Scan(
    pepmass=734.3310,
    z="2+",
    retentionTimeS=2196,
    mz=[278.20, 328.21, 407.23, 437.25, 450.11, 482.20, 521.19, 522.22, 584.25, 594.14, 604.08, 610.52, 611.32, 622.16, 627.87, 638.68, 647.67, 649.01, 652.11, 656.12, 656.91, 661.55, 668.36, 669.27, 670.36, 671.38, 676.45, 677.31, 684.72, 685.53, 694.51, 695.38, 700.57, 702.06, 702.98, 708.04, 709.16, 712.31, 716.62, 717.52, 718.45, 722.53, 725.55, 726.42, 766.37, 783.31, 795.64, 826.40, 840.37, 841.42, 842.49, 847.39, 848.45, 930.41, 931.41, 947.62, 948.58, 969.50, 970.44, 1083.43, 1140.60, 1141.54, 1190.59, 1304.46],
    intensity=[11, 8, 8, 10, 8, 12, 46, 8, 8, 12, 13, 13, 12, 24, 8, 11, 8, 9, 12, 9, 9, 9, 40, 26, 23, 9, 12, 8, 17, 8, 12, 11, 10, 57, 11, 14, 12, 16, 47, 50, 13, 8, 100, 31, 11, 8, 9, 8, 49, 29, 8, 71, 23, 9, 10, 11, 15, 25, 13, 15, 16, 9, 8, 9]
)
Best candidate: VGGNGNETAFNEMK (confidence 0.99)
Modified residues: none; Elemental formula: C60H94N18O23S; Theoretical neutral mass: 1466.6460 Da; Precursor error: +1.0 ppm; Bond coverage: 10 of 13; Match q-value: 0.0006; Observed mass: 1466.647 Da
Explained peaks: 278.20 [y2], 328.21 [b4], 407.23 [y3], 482.20 [b6-NH3], 521.19 [y4], 522.22 [y4 isotope], 627.87 [y11^2], 668.36 [y5], 684.72 [y13^2], 712.31 [b8-NH3], 722.53 [y6-NH3], 725.55 [prec-H2O^2], 783.31 [b9-NH3], 840.37 [y7], 841.42 [y7 isotope], 930.41 [b10-NH3], 947.62 [b10], 969.50 [y8], 970.44 [y8 isotope], 1083.43 [y9], 1140.60 [y10], 1141.54 [y10 isotope], 1190.59 [b12], 1304.46 [b13-NH3]

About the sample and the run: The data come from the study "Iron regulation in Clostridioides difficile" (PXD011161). Sample source (organism): Clostridioides difficile 050-P50-2011. Protein cleavage by trypsin. Instrument: LTQ Orbitrap Elite, CID. Expect fragment mass errors of up to 0.5 m/z.